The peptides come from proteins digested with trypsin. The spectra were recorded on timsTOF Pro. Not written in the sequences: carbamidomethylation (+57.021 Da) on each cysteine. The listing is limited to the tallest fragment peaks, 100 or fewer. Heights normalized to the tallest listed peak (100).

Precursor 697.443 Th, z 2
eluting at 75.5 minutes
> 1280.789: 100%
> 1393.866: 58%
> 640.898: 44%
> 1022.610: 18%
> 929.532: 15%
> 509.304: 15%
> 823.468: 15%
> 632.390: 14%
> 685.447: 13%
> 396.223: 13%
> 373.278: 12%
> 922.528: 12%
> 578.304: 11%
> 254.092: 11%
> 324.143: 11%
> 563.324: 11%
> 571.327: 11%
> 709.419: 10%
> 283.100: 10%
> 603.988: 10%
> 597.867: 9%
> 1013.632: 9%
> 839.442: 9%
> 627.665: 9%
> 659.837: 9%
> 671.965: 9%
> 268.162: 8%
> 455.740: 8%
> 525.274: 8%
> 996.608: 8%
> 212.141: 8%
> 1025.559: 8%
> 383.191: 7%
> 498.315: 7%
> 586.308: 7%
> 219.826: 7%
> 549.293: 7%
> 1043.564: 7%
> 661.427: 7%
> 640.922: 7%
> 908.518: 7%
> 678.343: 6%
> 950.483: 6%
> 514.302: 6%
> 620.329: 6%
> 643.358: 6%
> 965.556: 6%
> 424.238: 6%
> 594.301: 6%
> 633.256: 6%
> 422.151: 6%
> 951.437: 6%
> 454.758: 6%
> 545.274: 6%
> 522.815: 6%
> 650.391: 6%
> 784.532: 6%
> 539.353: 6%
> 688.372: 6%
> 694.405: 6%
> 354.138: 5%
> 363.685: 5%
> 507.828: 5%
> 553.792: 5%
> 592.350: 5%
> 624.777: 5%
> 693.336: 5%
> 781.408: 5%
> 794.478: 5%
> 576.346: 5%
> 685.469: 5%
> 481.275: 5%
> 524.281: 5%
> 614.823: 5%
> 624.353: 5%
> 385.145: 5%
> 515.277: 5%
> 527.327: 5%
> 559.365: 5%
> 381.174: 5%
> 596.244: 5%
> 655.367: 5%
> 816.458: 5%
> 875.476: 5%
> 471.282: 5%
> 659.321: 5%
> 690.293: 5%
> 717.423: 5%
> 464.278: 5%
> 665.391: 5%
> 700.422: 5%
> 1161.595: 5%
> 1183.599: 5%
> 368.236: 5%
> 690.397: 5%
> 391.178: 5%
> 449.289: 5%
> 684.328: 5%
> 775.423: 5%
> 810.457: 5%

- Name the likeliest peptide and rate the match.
  IPGIQTVNVVLIK
Match confidence: 99%
Not ruled out: none

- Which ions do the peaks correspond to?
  {"268.16": "b3", "373.28": "y3", "396.22": "int PGIQ", "498.32": "y9-H2O++", "509.30": "b5", "592.35": "b6-H2O", "632.39": "y12-NH3++", "640.90": "y12++", "685.47": "y6", "709.42": "b7", "784.53": "y7", "823.47": "b8", "922.53": "b9", "996.61": "y9-NH3", "1013.63": "y9", "1280.79": "y12", "1393.87": "parent"}

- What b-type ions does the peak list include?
  b3, b5, b7, b8 and b9.

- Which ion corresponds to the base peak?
  The m/z 1280.789 peak is y12, meaning the last 12 residues (PGIQTVNVVLIK), charge 1+.

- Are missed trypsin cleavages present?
  No, none.